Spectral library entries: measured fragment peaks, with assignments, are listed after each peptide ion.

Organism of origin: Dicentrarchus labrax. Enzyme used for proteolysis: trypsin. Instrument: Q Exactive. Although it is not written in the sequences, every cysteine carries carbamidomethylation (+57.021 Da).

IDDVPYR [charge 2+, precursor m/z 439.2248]
69.071[5%],70.066[7%] <P immonium>,72.082[32%] <V immonium>,74.061[1%],84.045[1%],84.082[3%],
86.097[100%] <L/I immonium>,88.040[2%] <D immonium>,101.072[1%],102.056[2%],105.067[2%],110.072[2%],
112.088[1%] <R-NH3 immonium>,115.087[1%],120.081[3%],129.103[6%],130.087[2%],136.076[5%] <Y immonium>,
143.118[1%],147.113[2%],157.061[1%],157.134[3%],158.093[2%] <y(1)-NH3>,159.092[1%],
167.093[2%],171.150[4%],175.119[14%] <y(1)>,183.113[5%],187.108[3%],187.145[6%],
197.129[1%] <internal VP>,199.144[2%],201.124[10%] <a(2)>,203.067[2%] <internal DD-CO>,215.139[1%],227.115[1%],
229.119[9%] <b(2)>,231.062[1%] <internal DD>,233.129[1%] <internal PY-CO>,244.140[2%],248.070[1%],248.161[2%],
261.124[2%] <internal PY>,304.162[2%],321.156[1%] <y(2)-NH3>,330.131[1%] <internal DDV>,338.183[2%] <y(2)>,344.146[11%] <b(3)>,
357.225[1%],397.209[1%],417.248[3%],418.209[6%] <y(3)-NH3>,435.236[23%] <y(3)>,444.284[1%],
458.273[2%],486.268[8%],517.279[1%] <y(4)-NH3>,532.275[3%],534.305[17%] <y(4)>,585.336[2%],
647.299[2%],649.332[11%] <y(5)>,764.360[7%] <y(6)>
Match confidence: very high

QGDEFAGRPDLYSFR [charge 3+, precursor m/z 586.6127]
129.066[7%] <internal AG>,129.102[22%],130.086[9%],136.076[30%] <Y immonium>,140.082[13%],141.066[6%],
143.118[21%],147.113[11%],155.081[8%],157.134[10%],158.092[14%] <a(2)>,168.077[13%] <b(2)-H2O>,
169.061[14%] <b(2)-NH3>,171.113[27%],175.119[33%] <y(1)>,185.056[21%],185.165[6%],197.103[11%],
199.180[17%],203.066[9%],219.113[7%] <internal FA>,227.175[6%],231.061[11%],239.175[10%],
245.077[34%] <internal DE>,283.103[17%] <b(3)-H2O>,284.087[29%] <b(3)-NH3>,284.197[43%],285.167[9%] <internal AGR>,305.161[8%] <y(2)-NH3>,
392.192[8%] <y(3)-NH3>,395.119[10%],409.219[12%] <y(3)>,412.146[9%] <b(4)-H2O>,413.129[19%] <b(4)-NH3>,426.210[7%] <internal GRPD>,
459.256[10%],496.182[6%],497.247[11%],514.194[7%],528.231[9%] <b(10)-H2O^2>,555.788[57%] <y(9)^2>,
556.304[28%],557.314[8%],572.282[16%] <y(4)>,580.609[65%] <precursor-H2O^3>,591.306[100%] <y(10)^2>,613.330[53%],
644.314[6%],646.312[8%],664.840[63%] <y(11)^2>,685.366[52%] <y(5)>,720.356[14%] <y(12)-H2O^2>,720.857[17%] <y(12)-H2O^2 isotope>,
729.361[23%] <y(12)^2>,759.397[6%],774.688[7%],776.393[54%],786.875[15%] <y(13)^2>,800.392[7%] <y(6)>,
815.386[23%] <y(14)^2>,860.442[12%],889.476[16%],897.446[56%] <y(7)>
Match confidence: very high